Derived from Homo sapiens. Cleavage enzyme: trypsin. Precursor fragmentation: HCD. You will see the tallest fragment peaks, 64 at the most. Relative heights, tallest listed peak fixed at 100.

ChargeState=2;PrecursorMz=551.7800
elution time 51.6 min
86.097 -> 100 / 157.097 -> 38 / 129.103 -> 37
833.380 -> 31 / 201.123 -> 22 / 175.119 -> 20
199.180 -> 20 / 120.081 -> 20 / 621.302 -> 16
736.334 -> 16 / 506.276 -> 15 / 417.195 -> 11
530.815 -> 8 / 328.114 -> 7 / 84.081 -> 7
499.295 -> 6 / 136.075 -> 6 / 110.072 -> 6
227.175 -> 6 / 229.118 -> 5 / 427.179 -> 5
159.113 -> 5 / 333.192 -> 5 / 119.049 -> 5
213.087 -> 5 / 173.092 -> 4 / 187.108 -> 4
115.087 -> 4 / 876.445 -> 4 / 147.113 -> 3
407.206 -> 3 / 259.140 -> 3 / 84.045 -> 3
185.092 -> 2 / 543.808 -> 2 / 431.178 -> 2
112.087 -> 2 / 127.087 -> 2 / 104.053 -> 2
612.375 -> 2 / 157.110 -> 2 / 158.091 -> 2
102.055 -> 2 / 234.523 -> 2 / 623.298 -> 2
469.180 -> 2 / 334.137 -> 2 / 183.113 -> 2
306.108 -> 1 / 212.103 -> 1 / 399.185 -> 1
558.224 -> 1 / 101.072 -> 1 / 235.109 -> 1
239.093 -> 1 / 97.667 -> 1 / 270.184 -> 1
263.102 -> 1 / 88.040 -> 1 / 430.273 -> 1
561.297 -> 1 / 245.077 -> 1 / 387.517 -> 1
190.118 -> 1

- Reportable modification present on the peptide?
  Yes. On the peptide: carbamylation on the N-terminus.

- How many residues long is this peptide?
  It has 9 residues.

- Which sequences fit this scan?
  (carb)-LIPDDVMTR, probability 99%

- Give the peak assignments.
  86.097 [immonium L/I] | 88.040 [immonium D] | 104.053 [immonium M] | 112.087 [immonium R-NH3] | 129.103 [a1+] | 157.097 [b1+] | 157.110 [y1-H2O+] | 158.091 [y1-NH3+] | 175.119 [y1+] | 185.092 [internal PD-CO] | 213.087 [internal PD] | 259.140 [y2-NH3+] | 270.184 [b2+] | 328.114 [internal PDD] | 407.206 [y3+] | 417.195 [y7++] | 506.276 [y4+] | 558.224 [internal PDDVM] | 621.302 [y5+] | 736.334 [y6+] | 833.380 [y7+]